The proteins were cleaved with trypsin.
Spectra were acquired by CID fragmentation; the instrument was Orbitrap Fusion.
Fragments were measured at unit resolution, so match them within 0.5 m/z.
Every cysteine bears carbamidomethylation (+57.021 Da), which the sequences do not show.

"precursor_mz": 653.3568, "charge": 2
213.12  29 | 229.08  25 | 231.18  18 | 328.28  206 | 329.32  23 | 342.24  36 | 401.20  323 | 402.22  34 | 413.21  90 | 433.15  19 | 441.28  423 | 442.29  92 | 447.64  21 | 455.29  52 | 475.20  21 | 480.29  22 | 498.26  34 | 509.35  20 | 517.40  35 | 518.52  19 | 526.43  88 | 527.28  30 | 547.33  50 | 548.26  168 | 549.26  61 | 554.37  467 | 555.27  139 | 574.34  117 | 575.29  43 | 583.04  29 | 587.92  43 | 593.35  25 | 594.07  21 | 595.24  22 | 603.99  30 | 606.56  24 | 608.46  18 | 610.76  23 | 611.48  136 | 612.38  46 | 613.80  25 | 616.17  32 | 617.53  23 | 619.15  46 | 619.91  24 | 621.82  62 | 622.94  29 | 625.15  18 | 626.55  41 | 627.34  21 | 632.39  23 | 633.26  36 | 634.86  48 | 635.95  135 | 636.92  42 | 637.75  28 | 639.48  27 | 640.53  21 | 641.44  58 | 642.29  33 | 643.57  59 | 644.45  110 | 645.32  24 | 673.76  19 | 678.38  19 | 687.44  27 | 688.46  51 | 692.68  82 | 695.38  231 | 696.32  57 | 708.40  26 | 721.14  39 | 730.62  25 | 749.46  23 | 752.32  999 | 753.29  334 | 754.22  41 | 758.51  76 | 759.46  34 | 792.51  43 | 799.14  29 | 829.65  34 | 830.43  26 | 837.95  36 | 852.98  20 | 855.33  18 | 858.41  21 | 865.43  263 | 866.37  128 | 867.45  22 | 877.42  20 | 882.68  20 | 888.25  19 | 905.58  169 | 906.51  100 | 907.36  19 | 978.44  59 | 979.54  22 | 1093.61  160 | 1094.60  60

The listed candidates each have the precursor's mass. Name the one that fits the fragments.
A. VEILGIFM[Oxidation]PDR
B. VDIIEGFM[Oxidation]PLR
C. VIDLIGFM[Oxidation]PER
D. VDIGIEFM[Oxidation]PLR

The peptide is VIDLIGFM[Oxidation]PER (C). Looking at matched b and y ions, we get 5 for A, 7 for B, 17 for C and 5 for D.

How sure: 0.99
Peak labels: 752.32: y6+ | 554.37: b5+ | 441.28: b4+ | 753.29: y6+ isotope | 401.20: y3+ | 865.43: y7+ | 695.38: y5+ | 328.28: b3+ | 905.58: b8+ | 548.26: y4+ | 1093.61: y9+ | 555.27: b5+ isotope | 611.48: b6+ | 866.37: y7+ isotope | 644.45: p-H2O++ | 906.51: b8+ isotope | 442.29: b4+ isotope | 413.21: a4+ | 526.43: a5+ | 758.51: b7+ | 549.26: y4+ isotope | 1094.60: y9+ isotope | 696.32: y5+ isotope | 612.38: b6+ isotope | 759.46: b7+ isotope | 402.22: y3+ isotope | 213.12: b2+ | 593.35: b6-H2O+